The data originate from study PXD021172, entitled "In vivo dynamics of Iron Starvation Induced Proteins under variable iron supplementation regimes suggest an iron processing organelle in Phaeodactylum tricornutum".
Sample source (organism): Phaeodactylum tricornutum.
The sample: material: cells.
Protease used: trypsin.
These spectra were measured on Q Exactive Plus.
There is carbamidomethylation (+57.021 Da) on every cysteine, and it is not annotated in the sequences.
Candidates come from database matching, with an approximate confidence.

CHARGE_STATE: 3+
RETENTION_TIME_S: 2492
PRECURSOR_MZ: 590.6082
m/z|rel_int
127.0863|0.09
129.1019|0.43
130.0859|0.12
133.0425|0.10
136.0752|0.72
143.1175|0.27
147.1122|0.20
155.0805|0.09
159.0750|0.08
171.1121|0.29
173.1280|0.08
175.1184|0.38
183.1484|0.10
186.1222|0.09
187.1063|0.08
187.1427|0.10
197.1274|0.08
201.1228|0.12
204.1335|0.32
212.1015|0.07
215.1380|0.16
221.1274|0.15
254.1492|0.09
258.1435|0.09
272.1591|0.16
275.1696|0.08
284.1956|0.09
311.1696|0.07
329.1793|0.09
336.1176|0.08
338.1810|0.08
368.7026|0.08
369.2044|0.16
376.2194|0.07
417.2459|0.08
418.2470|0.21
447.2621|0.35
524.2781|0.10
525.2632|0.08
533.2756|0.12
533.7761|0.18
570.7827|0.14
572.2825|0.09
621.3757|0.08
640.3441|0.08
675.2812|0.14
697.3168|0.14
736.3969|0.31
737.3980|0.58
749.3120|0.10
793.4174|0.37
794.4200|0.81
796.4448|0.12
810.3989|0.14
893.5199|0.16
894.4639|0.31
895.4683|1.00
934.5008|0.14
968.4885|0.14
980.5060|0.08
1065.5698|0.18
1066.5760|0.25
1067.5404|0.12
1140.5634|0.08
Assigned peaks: {"y1 +K": 147.1122, "y3 +GA": 275.1696, "y4 +T": 376.2194, "y12": 1140.5634, "y12(2+)": 570.7827, "b3 +YGD": 336.1176, "y1-H2O": 129.1019, "y1-NH3": 130.0859, "y2-NH3": 201.1228, "y3-NH3": 258.1435, "y8-H2O": 810.3989, "Y immonium": 136.0752}
Possible identities:
  YGDFFPGTGHISDTGAK - 90%
Modifications: none
Formula: C80H112N20O26
Monoisotopic mass: 1768.8057 Da
Explained intensity: 19%
Backbone bonds with an ion: 5 of 16
Stretches of unproven order: Y1-D3, P6-D13, G15-A16
Apparently also in the isolation window: LGITGPSTIYR [z=2] - b2 171.1121, y1 175.1184, b3 284.1956, y2 338.1810, y6 736.3969, y7 793.4174, y8 894.4639